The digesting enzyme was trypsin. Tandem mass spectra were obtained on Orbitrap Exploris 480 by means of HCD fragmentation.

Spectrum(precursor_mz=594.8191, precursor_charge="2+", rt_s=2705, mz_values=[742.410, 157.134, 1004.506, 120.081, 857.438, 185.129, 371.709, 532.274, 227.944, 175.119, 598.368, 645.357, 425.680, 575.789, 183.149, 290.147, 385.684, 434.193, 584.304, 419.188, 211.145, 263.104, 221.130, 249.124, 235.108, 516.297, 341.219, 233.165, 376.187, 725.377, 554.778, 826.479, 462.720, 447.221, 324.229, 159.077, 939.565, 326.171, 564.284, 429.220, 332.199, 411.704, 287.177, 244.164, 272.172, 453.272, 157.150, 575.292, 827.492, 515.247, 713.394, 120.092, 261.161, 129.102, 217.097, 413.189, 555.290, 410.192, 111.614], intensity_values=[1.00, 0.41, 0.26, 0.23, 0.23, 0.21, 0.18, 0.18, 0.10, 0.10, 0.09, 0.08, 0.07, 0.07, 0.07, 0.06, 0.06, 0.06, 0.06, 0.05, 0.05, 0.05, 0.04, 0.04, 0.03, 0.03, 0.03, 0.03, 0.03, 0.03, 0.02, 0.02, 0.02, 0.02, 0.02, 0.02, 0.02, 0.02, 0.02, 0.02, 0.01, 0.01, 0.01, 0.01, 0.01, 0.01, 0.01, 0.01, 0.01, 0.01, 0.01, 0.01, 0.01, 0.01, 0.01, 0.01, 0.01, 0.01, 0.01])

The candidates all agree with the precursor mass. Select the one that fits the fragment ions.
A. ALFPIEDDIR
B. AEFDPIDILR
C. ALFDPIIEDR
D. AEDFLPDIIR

ALFDPIIEDR, choice C. Counting the matched b and y ions gives 6 for A, 1 for B, 13 for C and 1 for D.

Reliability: 0.99
Explained peaks: imm. F at 120.081, a_2 at 157.134, y_1 at 175.119, int PI-CO at 183.149, b_2 at 185.129, int PI at 211.145, int LF-CO at 233.165, int FD-CO at 235.108, int LF at 261.161, int FD at 263.104, y_2 at 290.147, int PII at 324.229, int DPI at 326.171, b_3 at 332.199, y_6²⁺ at 371.709, int LFD at 376.187, y_3 at 419.188, y_7²⁺ at 429.220, b_4 at 447.221, int PIIE at 453.272, y_4-NH3 at 515.247, y_4 at 532.274, y_5 at 645.357, y_6-NH3 at 725.377, y_6 at 742.410, y_7 at 857.438, y_8 at 1004.506